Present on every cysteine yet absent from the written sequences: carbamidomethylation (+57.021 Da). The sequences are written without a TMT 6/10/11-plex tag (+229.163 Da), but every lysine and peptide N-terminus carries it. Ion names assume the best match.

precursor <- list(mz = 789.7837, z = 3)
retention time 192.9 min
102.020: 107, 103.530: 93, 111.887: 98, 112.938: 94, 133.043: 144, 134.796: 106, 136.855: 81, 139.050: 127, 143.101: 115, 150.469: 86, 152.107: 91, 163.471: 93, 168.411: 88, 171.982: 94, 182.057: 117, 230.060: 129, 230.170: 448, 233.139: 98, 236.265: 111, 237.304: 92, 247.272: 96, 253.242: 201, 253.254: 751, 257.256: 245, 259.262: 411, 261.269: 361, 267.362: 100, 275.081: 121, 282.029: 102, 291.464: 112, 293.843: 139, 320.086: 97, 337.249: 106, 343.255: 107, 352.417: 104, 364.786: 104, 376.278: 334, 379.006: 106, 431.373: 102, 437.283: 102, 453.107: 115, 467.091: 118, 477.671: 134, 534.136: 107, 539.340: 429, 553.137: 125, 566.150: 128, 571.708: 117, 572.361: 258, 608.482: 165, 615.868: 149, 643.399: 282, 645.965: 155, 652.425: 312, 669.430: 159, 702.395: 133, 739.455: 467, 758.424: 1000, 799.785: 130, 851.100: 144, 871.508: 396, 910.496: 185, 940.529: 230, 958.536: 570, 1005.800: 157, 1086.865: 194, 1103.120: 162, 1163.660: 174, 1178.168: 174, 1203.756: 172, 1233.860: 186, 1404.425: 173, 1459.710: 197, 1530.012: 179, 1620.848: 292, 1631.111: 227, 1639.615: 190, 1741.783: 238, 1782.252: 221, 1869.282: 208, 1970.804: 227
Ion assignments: 376.278: y1 +K; 539.340: y2 +Y; 652.425: y3 +L; 739.455: y4 +S; 343.255: b1 +I; 572.361: b3 +TQ; 643.399: b4 +A; 758.424: b5 +D; 871.508: b6 +I; 958.536: b7 +S; 940.529: b7-H2O; 133.043: Imm-C(cam); 230.170: cleaved tag
Top hit: ITQADISVACNLLSLYK
ID confidence: 99%
Other possibilities: none found
Chemical formula: C100[13C]8H181N23[15N]2O31S
Mass error: +0.3 ppm
Explained intensity: 32%
Bond coverage: 10 of 16
Taxon: Mytilus galloprovincialis

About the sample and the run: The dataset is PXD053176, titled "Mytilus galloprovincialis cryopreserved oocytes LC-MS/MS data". Taxonomy: Mytilus galloprovincialis. Experimental condition: material: oocytes; multiplexed conditions: seawater control, DMSO 1.5 M, ethylene glycol 1.5 M, each cryoprotectant with flash freezing or monitored slow freezing; fraction: 7. The digest was prepared with trypsin. Measurements were performed with LTQ Orbitrap Elite as the instrument.